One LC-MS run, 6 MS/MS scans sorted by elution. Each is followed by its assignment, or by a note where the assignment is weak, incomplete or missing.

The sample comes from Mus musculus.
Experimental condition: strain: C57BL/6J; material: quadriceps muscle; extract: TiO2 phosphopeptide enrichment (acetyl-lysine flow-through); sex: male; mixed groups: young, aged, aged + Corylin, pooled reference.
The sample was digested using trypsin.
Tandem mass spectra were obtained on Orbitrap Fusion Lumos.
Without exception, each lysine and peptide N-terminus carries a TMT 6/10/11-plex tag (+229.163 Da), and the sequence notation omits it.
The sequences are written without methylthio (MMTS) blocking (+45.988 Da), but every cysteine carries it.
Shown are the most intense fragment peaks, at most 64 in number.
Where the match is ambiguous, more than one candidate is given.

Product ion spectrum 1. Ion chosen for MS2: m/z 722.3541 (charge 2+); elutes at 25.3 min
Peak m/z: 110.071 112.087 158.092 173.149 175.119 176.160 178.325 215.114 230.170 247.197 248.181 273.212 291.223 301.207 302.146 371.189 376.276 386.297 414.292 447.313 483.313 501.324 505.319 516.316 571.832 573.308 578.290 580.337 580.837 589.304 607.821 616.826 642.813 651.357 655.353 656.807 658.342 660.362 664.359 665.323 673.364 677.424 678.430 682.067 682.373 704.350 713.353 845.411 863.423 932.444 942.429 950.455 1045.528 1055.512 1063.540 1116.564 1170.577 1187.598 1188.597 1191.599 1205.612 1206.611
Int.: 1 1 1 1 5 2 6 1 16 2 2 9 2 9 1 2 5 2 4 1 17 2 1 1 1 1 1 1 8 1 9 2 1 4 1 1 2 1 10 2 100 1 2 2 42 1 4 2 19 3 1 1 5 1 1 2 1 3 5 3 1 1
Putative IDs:
1. AIS[+79.9663]PTSATSSGR [secure, 99%]
Theoretical neutral mass: 1442.6969 Da
Precursor neutral mass: 1442.694 Da
Ions assigned:
- immonium R-NH3, 112.087
- y1-NH3, 158.092
- y1, 175.119
- y2-NH3, 215.114
- whole tag, 230.170
- a1, 273.212
- b1, 301.207
- y3-NH3, 302.146
- a2, 386.297
- b2, 414.292
- b3-H3PO4, 483.313
- y6, 578.290
- y7, 665.323
- precursor-H3PO4(2+), 673.364
- precursor-H2O(2+), 713.353
- y9-H2O, 845.411
- y9, 863.423
- y10-H3PO4, 932.444
- y11-H3PO4, 1045.528

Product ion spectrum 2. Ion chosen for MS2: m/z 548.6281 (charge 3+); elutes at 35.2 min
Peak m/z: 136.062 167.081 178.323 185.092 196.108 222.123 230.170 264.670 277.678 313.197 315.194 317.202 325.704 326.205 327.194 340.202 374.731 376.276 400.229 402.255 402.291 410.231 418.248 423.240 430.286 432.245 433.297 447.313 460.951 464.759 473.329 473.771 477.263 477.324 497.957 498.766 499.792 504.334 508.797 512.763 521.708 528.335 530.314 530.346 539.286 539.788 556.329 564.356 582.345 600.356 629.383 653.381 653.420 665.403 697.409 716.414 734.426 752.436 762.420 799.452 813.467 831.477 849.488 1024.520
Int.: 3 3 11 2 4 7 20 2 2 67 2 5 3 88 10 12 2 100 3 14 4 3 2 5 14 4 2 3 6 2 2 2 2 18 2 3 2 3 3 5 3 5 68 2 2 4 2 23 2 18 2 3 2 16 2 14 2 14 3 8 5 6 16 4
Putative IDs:
1. SITS[+79.9663]PPSTSTK [probable, 90%]
2. SIT[+79.9663]SPPSTSTK [outside chance, 5%]
The peaks do not settle the modification site.
Theoretical neutral mass: 1642.8585 Da
Precursor neutral mass: 1642.862 Da
Ions assigned for the first candidate:
- whole tag, 230.170
- b1, 317.202
- y1, 376.276
- a2, 402.291
- b2, 430.286
- y7(2+), 473.771
- y2, 477.324
- y3, 564.356
- b4-H3PO4, 600.356
- y4, 665.403
- b5-H3PO4, 697.409
- y5-H2O, 734.426
- y5, 752.436
- y6-H2O, 831.477
- y6, 849.488

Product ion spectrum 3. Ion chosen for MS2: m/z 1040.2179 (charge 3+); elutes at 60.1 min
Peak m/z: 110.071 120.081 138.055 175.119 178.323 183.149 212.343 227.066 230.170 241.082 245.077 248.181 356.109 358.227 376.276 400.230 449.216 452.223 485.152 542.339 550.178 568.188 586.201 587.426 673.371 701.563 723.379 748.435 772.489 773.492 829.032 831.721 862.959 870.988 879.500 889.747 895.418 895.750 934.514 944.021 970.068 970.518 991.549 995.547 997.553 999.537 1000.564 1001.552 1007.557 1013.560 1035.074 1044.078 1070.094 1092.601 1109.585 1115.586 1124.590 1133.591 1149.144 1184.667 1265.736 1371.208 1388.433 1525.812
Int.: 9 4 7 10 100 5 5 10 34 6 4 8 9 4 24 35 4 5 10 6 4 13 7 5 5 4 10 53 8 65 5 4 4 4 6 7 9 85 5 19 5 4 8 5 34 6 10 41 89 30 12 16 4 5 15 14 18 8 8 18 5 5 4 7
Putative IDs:
1. KADGPRPSLDYVELSPLAPSS[+79.9663]PQR [probable, 90%]
2. KADGPRPSLDYVELSPLAPS[+79.9663]SPQR [outside chance, 10%]
The peaks do not settle the modification site.
Theoretical neutral mass: 3117.6266 Da
Precursor neutral mass: 3117.632 Da
Ions assigned for the first candidate:
- y1, 175.119
- whole tag, 230.170
- y3, 400.230
- b6(2+), 542.339
- b1, 587.426
- b10(2+), 748.435
- b3, 773.492
- b12-NH3(2+), 870.988
- b12(2+), 879.500
- y9-H3PO4, 934.514
- b13(2+), 944.021
- b14-H2O(2+), 991.549
- b14(2+), 1000.564
- precursor-H3PO4(3+), 1007.557
- b15-H2O(2+), 1035.074
- b15(2+), 1044.078
- b16(2+), 1092.601
- y21-H3PO4(2+), 1124.590
- b17(2+), 1149.144
- b18(2+), 1184.667
- y14-H3PO4, 1525.812

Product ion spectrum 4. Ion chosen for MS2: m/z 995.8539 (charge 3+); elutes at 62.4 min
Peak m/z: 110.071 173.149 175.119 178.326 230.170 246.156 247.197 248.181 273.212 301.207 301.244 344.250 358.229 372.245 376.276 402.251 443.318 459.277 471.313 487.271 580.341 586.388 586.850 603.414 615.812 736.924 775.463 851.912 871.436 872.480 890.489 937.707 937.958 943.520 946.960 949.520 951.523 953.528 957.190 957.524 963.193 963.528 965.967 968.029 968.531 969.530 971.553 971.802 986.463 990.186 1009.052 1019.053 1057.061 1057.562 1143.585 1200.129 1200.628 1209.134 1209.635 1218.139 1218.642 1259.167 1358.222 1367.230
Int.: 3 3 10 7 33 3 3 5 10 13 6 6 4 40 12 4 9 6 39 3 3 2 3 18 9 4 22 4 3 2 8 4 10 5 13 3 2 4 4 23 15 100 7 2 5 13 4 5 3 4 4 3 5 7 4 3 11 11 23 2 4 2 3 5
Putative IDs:
1. AAVPS[+79.9663]GASTGIYEALELRDGDKAR [uncertain, 55%]
2. AAVPSGAS[+79.9663]TGIYEALELRDGDKAR [outside chance, 20%]
3. AAVPSGAST[+79.9663]GIYEALELRDGDKAR [outside chance, 15%]
The peaks do not settle the modification site.
Precursor neutral mass: 2984.540 Da
Ions assigned for the first candidate:
- y1, 175.119
- whole tag, 230.170
- y2, 246.156
- a1, 273.212
- b1, 301.207
- a2, 344.250
- b2, 372.245
- a3, 443.318
- b3, 471.313
- y8(2+), 580.341
- y3-NH3, 586.388
- y3, 603.414
- y11(2+), 736.924
- y5, 775.463
- y6-H2O, 872.480
- y6, 890.489
- b9-H3PO4, 953.528
- precursor-H3PO4(3+), 963.193
- y15(2+), 968.029
- y15(2+)+i, 968.531
- precursor-NH3(3+), 990.186
- b19-H3PO4(2+), 1057.061
- b19-H3PO4(2+)+i, 1057.562
- y21-H3PO4(2+), 1209.134
- y21-H3PO4(2+)+i, 1209.635

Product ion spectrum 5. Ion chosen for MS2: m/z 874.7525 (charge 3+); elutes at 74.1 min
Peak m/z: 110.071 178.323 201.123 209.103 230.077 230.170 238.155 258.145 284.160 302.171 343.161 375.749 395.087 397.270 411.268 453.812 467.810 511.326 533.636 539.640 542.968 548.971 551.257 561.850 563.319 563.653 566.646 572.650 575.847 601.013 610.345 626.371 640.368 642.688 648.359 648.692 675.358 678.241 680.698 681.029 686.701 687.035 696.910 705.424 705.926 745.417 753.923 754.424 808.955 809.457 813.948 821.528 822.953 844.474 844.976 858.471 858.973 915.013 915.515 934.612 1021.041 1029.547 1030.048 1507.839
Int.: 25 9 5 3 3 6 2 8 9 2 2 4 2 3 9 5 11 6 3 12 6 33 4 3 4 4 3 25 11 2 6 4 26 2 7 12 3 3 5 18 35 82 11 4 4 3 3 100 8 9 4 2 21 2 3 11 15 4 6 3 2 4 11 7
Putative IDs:
1. YKAISEELDHALNDM[+15.9949]TS[+79.9663]M [uncertain, 50%]
2. YKAISEELDHALNDM[+15.9949]T[+79.9663]SM [outside chance, 25%]
3. YKAISEELDHALNDMT[+79.9663]SM[+15.9949] [outside chance, 10%]
The peaks do not settle the modification site.
Precursor neutral mass: 2621.236 Da
Ions assigned for the first candidate:
- immonium H, 110.071
- whole tag, 230.170
- int LND, 343.161
- b2(2+), 375.749
- b3(2+), 411.268
- b4(2+), 467.810
- b5(2+), 511.326
- b6(2+), 575.847
- b7(2+), 640.368
- b8(2+), 696.910
- b9-H2O(2+), 745.417
- b9(2+), 754.424
- b10-H2O(2+), 813.948
- b3, 821.528
- b10(2+), 822.953
- b11(2+), 858.471
- b11(2+)+i, 858.973
- b12(2+), 915.013
- b12(2+)+i, 915.515
- b4, 934.612
- b14-NH3(2+), 1021.041
- b14(2+), 1029.547
- b9, 1507.839

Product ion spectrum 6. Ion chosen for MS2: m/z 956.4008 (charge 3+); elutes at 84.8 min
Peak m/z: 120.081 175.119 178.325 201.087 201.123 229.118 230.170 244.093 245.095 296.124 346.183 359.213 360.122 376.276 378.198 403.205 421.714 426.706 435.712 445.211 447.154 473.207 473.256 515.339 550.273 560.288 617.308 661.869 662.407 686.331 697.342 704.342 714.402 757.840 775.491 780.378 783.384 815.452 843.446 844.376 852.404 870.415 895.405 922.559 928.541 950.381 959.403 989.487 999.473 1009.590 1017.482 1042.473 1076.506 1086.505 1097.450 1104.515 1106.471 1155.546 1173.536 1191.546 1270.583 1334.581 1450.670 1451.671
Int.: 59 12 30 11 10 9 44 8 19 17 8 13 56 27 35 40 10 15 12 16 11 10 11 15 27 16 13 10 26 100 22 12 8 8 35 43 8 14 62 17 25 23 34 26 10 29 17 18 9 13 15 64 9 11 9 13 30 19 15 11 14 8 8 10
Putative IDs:
1. EGGSGS[+79.9663]PSFSSPM[+15.9949]DIFDM[+15.9949]FFGGGGR [favoured, 75%]
2. EGGSGSPS[+79.9663]FSSPM[+15.9949]DIFDM[+15.9949]FFGGGGR [outside chance, 20%]
The peaks do not settle the modification site.
Precursor neutral mass: 2866.181 Da
Ions assigned for the first candidate:
- immonium F, 120.081
- y1, 175.119
- whole tag, 230.170
- y4, 346.183
- b1, 359.213
- int PM[+15.9949]D, 360.122
- y5, 403.205
- int SPM[+15.9949]D, 447.154
- int PM[+15.9949]DI, 473.207
- b3, 473.256
- y6, 550.273
- b4, 560.288
- b5, 617.308
- b6-H3PO4, 686.331
- y7, 697.342
- y8-CH4SO, 780.378
- b7-H3PO4, 783.384
- y8, 844.376
- b8-H3PO4, 870.415
- y9-CH4SO, 895.405
- y9, 959.403
- b9-H3PO4, 1017.482
- y10-CH4SO, 1042.473
- b9-H2O, 1097.450
- b10-H3PO4, 1104.515
- y10, 1106.471
- b11-H3PO4, 1191.546
- y12-CH4SO, 1270.583
- y12, 1334.581